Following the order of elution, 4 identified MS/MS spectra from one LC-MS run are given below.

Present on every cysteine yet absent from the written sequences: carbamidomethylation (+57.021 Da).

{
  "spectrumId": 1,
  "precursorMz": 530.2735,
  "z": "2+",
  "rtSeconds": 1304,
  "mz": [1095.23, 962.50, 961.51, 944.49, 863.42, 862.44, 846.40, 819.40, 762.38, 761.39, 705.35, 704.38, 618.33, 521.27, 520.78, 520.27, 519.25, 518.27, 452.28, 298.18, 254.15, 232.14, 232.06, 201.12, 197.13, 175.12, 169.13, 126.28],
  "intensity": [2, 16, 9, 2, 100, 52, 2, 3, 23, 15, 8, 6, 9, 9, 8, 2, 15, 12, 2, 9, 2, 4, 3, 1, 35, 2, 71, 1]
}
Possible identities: {"PVTGSVGTQ[Deamidated]GR": "99%"}
Fragment ions:
169.13 a2
175.12 y1
197.13 b2
201.12 VT internal
232.14 y2
298.18 b3
519.25 y5
521.27 precursor-18(2+)
618.33 y6
705.35 y7
762.38 y8
846.40 y9-17
863.42 y9
944.49 y10-18
962.50 y10

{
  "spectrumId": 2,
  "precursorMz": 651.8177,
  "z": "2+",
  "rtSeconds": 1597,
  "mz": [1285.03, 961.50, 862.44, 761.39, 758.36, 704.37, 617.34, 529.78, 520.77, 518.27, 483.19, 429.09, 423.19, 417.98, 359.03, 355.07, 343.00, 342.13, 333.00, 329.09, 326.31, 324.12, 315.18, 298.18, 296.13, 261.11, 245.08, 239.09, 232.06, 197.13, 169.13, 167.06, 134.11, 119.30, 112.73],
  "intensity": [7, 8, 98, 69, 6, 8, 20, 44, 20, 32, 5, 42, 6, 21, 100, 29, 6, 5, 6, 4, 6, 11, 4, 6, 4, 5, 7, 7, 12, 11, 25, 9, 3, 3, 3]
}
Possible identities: {"EDPVTGSVGTQGR": "99%"}
Fragment ions:
169.13 PV-28 internal
197.13 PV internal
245.08 b2
298.18 PVT internal
324.12 b3-18
342.13 b3
423.19 b4-18
518.27 y5
520.77 y11-18(2+)
529.78 y11(2+)
617.34 y6
704.37 y7
761.39 y8
862.44 y9
961.50 y10

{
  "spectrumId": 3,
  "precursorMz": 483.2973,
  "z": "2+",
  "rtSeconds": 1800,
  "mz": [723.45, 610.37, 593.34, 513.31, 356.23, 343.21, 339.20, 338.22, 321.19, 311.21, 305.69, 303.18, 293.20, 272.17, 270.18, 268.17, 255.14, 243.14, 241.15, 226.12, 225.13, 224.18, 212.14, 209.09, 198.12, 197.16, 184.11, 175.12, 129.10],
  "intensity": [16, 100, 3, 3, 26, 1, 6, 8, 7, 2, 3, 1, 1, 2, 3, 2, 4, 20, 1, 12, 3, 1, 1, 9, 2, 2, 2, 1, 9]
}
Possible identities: {"NKIPGLAPR": "99%"}
Fragment ions:
175.12 y1
225.13 b2-18
226.12 b2-17
243.14 b2
255.14 y2-17
268.17 IPG internal
272.17 y2
305.69 y6(2+)
338.22 b3-18
339.20 b3-17
343.21 y3
356.23 b3
513.31 y5
593.34 y6-17
610.37 y6
723.45 y7

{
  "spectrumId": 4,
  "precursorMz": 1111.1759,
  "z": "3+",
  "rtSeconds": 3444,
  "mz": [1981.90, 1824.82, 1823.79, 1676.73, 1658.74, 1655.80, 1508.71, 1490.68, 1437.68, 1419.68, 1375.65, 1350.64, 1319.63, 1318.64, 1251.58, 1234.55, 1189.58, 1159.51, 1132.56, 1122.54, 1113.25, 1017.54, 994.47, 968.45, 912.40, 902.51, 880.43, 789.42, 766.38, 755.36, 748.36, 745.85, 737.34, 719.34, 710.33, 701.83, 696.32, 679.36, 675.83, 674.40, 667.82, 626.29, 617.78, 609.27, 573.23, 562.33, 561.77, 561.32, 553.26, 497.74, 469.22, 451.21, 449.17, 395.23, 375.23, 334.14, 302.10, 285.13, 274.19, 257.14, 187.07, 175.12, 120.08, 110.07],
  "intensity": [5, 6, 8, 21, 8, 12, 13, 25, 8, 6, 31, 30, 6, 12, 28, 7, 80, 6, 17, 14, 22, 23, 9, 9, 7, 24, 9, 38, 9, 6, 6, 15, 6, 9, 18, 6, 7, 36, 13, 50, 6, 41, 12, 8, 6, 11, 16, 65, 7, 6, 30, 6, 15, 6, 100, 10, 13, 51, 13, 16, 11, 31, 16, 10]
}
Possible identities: {"HFPSPLSNNQEVSAFGEDGEGDDLDLWTVR": "99%"}
Fragment ions:
110.07 immonium H
120.08 immonium F
175.12 y1
187.07 GE internal
257.14 a2
274.19 y2
285.13 b2
302.10 GED internal
334.14 FGE internal
375.23 y3
395.23 PSPL internal
449.17 FGED internal
451.21 b4-18
469.22 b4
497.74 b9(2+)
553.26 b10-17(2+)
561.32 y4
561.77 b10(2+)
617.78 b11-17(2+)
626.29 b11(2+)
674.40 y5
675.83 b12(2+)
679.36 b6
710.33 b13-18(2+)
719.34 b13(2+)
766.38 b7
789.42 y6
880.43 b8
902.51 y7
912.40 y16(2+)
994.47 b9
1017.54 y8
1122.54 b10
1132.56 y9
1189.58 y10
1234.55 b11-17
1251.58 b11
1318.64 y11
1350.64 b12
1375.65 y12
1419.68 b13-18
1437.68 b13
1490.68 y13
1508.71 b14
1658.74 y15-18
1676.73 y15
1824.82 b17-17

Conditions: Species sampled: Homo sapiens. Fragmented by HCD.